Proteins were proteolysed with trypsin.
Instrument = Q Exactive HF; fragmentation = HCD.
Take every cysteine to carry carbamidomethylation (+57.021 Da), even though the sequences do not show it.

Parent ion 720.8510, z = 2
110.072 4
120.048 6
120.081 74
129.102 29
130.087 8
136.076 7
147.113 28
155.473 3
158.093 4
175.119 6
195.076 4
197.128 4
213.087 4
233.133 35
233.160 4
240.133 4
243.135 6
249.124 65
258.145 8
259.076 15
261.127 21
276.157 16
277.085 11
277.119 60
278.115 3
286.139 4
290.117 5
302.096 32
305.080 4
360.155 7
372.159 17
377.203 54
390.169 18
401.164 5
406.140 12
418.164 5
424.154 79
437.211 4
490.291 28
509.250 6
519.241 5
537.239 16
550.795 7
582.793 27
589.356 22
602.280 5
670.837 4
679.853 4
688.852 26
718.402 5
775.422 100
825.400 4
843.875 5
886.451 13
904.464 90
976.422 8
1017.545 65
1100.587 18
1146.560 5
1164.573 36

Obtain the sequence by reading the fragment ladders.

Precursor: m/z 720.8510; charge: 2+; neutral mass: 1439.687 Da.

y fragments, read from the C-terminus, starting with one water and one proton (19.018):
y1 147.113: +128.095 = K
y2 276.157: +129.044 = E
y3 377.203: +101.046 = T
y4 490.291: +113.088 = L/I
y5 589.356: +99.065 = V
y6 718.402: +129.046 = E
y7 775.422: +57.020 = G
y8 904.464: +129.042 = E
y9 1017.545: +113.081 = L/I
y10 1164.573: +147.028 = M(+15.99)
MH+ minus the last y ion: 276.12 = a gap that could be E + F

b series, N-terminal end first, starting from the mass of a proton (1.007):
b2 277.119: +276.112 = a gap that could be E + F
b3 424.154: +147.035 = M(+15.99)
b4 537.239: +113.085 = L/I

So far the sequence reads [gap 276.112]M(+15.99)LEGEVLTEK, with masses in place of the unread parts. I and L are not distinguished.

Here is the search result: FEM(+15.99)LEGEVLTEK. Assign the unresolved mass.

276.112: FE, 276.111 by calculation
The peptide's calculated mass is 1439.685 Da.

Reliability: 99%
Annotation:
775.422,y7
904.464,y8
424.154,b3
120.081,imm F
249.124,a2
1017.545,y9
277.119,b2
377.203,y3
1164.573,y10
233.133,internal M(+15.99)L-CO
129.102,y1-H2O
490.291,y4
147.113,y1
582.793,y10 2+
688.852,precursor-CH4SO 2+
589.356,y5
261.127,internal M(+15.99)L
1100.587,y10-CH4SO
390.169,internal EM(+15.99)L
372.159,internal EM(+15.99)L-H2O
276.157,y2
537.239,b4
259.076,internal EM(+15.99)-H2O
886.451,y8-H2O
406.140,b3-H2O
277.085,internal EM(+15.99)
130.087,y1-NH3
258.145,y2-H2O
550.795,y10-CH4SO 2+
360.155,b3-CH4SO
243.135,internal LE
602.280,b5-CH4SO
718.402,y6
286.139,internal GEV